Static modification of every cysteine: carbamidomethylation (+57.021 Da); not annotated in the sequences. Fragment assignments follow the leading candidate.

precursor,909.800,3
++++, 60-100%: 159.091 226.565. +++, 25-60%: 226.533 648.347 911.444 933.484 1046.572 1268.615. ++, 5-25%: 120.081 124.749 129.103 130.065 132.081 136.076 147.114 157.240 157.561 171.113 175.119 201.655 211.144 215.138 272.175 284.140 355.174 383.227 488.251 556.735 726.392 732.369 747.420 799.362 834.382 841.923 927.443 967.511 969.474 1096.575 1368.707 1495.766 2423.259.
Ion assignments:
y1: 147.114
y5: 648.347
y6: 747.420
y8: 933.484
y9: 1046.572
b2: 211.144
b7: 726.392
b9: 967.511
b10: 1096.575
b12: 1268.615
b14: 1495.766
y1-H2O: 129.103
internal GL: 171.113
internal PW: 284.140
immonium F: 120.081
immonium W: 159.091
Best hit: IPDPFVGLQEGDVQWIGEVPWAFK (highly likely, 90%)
Modified residues: none
Molecular formula: C131H187N29O35
Calculated mass: 2726.3744 Da
Share of listed intensity explained: 46%
Backbone bonds with an ion: 11 of 23
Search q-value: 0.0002
Observed mass: 2726.378 Da
Order not shown by the fragments: I1-P2, D3-G7, L8-Q9, G11-D12, V13-Q14, G17-E18, P20-F23

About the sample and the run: Sample from Fomitopsis pinicola. Cleavage enzyme: trypsin. For these measurements the instrument was Orbitrap Exploris 480.